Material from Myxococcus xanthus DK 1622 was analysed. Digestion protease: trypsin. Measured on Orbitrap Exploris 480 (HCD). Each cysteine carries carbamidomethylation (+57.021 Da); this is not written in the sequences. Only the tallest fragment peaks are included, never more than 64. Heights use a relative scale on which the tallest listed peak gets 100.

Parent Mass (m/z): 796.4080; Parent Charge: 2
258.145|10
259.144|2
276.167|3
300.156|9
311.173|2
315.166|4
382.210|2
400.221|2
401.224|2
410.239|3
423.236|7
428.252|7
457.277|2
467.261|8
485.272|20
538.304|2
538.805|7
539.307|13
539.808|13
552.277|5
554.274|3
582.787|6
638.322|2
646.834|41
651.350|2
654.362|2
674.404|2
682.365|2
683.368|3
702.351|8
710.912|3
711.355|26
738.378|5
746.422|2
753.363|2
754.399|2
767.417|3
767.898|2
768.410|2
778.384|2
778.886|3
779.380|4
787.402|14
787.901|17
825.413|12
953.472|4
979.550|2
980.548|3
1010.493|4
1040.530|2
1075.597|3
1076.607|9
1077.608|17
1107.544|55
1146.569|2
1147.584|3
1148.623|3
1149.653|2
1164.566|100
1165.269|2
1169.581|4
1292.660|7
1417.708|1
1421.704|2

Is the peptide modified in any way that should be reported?
No modifications to list.

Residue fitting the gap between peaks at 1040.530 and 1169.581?
With a residue mass of 129.043, glutamate (E) matches the gap of 129.051.

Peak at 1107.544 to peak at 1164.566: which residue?
They sit 57.022 apart, and that matches glycine (G) (residue mass 57.021).

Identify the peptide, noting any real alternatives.
GIEKGPGQSSVEFTR (0.99)

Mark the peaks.
1164.566 [y11], 1107.544 [y10], 646.834 [y12++], 711.355 [y13++], 485.272 [b5], 787.901 [precursor-NH3++], 787.402 [precursor-H2O++], 825.413 [y7], 258.145 [internal-EK], 300.156 [b3], 467.261 [b5-H2O], 702.351 [y13-H2O++], 1292.660 [y12], 428.252 [b4], 423.236 [y3], 582.787 [y11++], 738.378 [y6], 552.277 [y4], 315.166 [internal-EKG], 953.472 [y8], 1169.581 [b12], 1010.493 [y9], 554.274 [y10++], 410.239 [b4-H2O], 276.167 [y2], 638.322 [y12-NH3++], 767.898 [y14++], 457.277 [a5], 1421.704 [y13], 311.173 [b7-H2O++], 1040.530 [b11], 651.350 [y5], 1417.708 [b14]

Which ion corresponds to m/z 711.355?
mz=711.355; ion=y13++; description=the last 13 residues (EKGPGQSSVEFTR), charge 2+

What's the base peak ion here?
The ion at m/z 1164.566 is y11, corresponding to the last 11 residues (GPGQSSVEFTR), charge 1+.

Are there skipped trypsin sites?
1 altogether: after K4.

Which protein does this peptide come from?
Lipoprotein (MXAN_0662, Q1DEJ3), residues 99 to 113.